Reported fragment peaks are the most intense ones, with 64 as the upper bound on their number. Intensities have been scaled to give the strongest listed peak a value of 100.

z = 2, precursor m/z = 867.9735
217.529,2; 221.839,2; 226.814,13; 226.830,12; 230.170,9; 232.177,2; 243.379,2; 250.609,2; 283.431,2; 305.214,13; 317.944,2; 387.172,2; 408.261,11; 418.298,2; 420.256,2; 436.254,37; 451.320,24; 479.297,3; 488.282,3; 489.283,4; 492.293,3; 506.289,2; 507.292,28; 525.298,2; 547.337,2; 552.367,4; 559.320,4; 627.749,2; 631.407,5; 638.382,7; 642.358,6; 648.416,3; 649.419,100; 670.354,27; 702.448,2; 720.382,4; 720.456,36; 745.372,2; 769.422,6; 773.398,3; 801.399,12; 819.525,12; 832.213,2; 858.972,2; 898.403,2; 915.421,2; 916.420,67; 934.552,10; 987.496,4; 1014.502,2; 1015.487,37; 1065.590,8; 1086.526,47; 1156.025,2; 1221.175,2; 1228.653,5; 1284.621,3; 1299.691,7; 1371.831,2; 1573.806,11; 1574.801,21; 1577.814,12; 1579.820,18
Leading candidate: [+304.2071]-MAYMDVAPTK[+304.2071]
P(correct): 99%
PTMs: a TMTpro tag on the N-terminus and a TMTpro tag on K10
Molecular formula: C65[13C]14H129N13[15N]4O21S2
Calculated monoisotopic mass: 1733.9341 Da
Backbone bonds with an ion: 9 of 9
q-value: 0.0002
From protein: Probable hydrolytic enzyme (Bd0873, Q6MPI1)
Position in protein: 60-69
Neutral mass: 1733.932 Da
Fragment matches: y1 451.320 | y2 552.367 | y3 649.419 | y4 720.456 | y5 819.525 | y6 934.552 | y7 1065.590 | y8 1228.653 | y9 1299.691 | b1 436.254 | b2 507.292 | b3 670.354 | b4 801.399 | b5 916.420 | b6 1015.487 | b7 1086.526 | b9 1284.621 | y3-H2O 631.407 | y4-H2O 702.448 | b2-H2O 489.283 | b5-H2O 898.403 | a1 408.261 | a2 479.297 | a3 642.358 | a4 773.398 | a6 987.496 | parent-H2O(2+) 858.972 | whole tag 305.214

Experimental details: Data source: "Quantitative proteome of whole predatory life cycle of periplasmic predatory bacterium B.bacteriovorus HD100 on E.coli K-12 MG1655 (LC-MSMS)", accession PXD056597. The sample was taken from Bdellovibrio bacteriovorus HD100. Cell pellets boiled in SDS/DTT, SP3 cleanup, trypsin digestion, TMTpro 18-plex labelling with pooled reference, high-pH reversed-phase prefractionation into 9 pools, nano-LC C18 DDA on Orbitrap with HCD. Sample conditions: strain: HD100 and K-12 MG1655; material: cell pellet; genotype: wild type; medium: Ca/HEPES buffer. Digestion enzyme: trypsin. The measurements were made on Orbitrap Fusion Lumos.